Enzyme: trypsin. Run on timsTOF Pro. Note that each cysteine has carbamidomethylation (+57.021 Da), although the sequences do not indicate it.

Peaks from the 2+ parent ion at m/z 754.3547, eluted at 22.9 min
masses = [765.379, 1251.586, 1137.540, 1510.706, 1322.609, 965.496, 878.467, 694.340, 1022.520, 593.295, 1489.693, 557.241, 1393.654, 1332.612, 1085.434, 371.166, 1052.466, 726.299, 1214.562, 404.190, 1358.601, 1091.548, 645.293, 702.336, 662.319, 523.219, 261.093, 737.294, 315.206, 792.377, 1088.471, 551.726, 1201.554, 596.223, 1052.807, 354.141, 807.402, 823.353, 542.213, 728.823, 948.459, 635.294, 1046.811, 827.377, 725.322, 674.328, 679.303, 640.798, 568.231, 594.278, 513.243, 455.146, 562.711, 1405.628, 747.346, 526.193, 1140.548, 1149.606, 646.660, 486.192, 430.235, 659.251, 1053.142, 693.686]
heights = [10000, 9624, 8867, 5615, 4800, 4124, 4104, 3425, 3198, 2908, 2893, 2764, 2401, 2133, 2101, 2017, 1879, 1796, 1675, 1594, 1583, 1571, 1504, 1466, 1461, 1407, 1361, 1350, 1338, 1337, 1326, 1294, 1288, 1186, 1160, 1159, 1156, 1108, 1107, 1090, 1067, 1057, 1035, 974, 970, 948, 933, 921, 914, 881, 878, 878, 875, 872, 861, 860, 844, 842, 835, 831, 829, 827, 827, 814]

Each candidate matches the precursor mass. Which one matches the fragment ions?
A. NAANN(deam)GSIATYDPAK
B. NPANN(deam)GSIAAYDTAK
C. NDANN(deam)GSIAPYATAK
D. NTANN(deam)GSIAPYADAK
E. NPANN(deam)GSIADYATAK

It's A: NAANN(deam)GSIATYDPAK.

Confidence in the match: 99%
Interpreted peaks: y7 (765.379), y12 (1251.586), y11 (1137.540), y13 (1322.609), y9 (965.496), y8 (878.467), y6 (694.340), y10 (1022.520), y5 (593.295), y14 (1393.654), b4 (371.166), b8-17 (726.299), y3 (315.206), b4-17 (354.141), y9-17 (948.459), b8-18 (725.322), b6-17 (526.193), b5 (486.192), y4 (430.235)